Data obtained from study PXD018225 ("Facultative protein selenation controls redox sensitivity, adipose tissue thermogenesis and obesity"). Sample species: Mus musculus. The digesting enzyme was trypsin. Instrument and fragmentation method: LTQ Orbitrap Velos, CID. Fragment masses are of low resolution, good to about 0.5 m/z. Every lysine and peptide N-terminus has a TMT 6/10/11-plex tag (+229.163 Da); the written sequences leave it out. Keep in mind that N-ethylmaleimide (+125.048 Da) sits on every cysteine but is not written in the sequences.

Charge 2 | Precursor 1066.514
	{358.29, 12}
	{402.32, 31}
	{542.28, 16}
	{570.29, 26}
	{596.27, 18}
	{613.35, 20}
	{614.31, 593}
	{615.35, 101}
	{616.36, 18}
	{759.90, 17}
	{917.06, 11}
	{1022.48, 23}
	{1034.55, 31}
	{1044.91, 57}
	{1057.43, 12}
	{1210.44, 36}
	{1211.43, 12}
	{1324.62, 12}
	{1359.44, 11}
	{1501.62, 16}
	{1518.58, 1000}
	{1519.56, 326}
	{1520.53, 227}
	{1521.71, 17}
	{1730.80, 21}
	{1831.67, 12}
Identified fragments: y4 (613.35) | y9 (1210.44) | y12 (1518.58) | y14 (1730.80) | b2 (402.32) | b4 (614.31) | b4 M+1 (615.35) | y9 M+1 (1211.43) | y12 M+1 (1519.56)
Plausible peptides:
* ATPDPPNPSGQCPICR	0.90
Modified residues: only the fixed ones
Monoisotopic mass: 2131.0030 Da
Share of listed intensity explained: 80%
Bond coverage: 4 of 15
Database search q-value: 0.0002
Neutral mass: 2131.013 Da
Residues whose order the peaks leave open: A1-T2, P3-D4, P5-N7, P8-C12, P13-R16